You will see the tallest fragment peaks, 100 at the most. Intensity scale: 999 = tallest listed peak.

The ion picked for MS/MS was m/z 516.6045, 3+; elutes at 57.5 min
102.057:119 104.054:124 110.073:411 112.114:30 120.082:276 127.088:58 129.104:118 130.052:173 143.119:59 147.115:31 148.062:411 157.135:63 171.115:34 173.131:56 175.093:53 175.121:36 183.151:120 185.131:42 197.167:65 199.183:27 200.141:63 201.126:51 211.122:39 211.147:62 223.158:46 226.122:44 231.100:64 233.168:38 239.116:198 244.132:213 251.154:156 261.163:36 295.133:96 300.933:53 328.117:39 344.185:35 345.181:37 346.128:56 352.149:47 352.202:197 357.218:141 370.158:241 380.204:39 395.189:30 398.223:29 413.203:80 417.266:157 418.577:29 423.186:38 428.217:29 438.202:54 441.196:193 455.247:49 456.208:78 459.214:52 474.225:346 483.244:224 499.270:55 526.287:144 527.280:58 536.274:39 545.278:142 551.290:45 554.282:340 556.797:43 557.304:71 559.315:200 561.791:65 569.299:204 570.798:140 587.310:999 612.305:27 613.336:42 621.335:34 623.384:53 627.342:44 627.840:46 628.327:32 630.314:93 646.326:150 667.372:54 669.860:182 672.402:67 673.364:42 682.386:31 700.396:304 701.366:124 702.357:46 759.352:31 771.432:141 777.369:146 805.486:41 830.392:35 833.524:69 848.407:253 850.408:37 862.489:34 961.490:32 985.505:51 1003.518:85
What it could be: {"KDTEILAMTHLFE": "firm, 99%"}
Mods: none
Backbone bonds with an ion: 11 of 12
Assigned peaks:
b5 587.310
immonium H 110.073
y1 148.062
b4 474.225
b6 700.396
immonium F 120.082
y7 848.407
int MTH 370.158
int MTHL 483.244
b2 244.132
b5-H2O 569.299
a5 559.315
int TH 239.116
int THL 352.202
int AMTH 441.196
y1-H2O 130.052
int HL 251.154
y5 646.326
y6 777.369
y4 545.278
b7 771.432
b10++ 570.798
immonium M 104.054
immonium E 102.057
y2 295.133
b9 1003.518
a6 672.402
b10-H2O++ 561.791
int TE 231.100
int LA-CO 157.135
int DTE 346.128
int THLF 499.270
int DTEI 459.214
int MTH-H2O 352.149
b11++ isotope 627.840
int HL-CO 223.158
b11++ 627.342
b2-H2O 226.122
int LA 185.131
int DTE-H2O 328.117
int TH-CO 211.122
int LF-CO 233.168
b3 345.181
int LF 261.163
int TEI 344.185
y7-H2O 830.392
y8 961.490
b6-H2O 682.386
y6-H2O 759.352
int HLF 398.223

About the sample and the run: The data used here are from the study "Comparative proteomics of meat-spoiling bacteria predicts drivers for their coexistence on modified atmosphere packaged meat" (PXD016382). Recorded for this sample: material: bacterial cells; medium: meat simulation medium; time: exponential growth phase. Digestion enzyme: trypsin. Fragmentation by HCD; spectra measured on Q Exactive HF-X.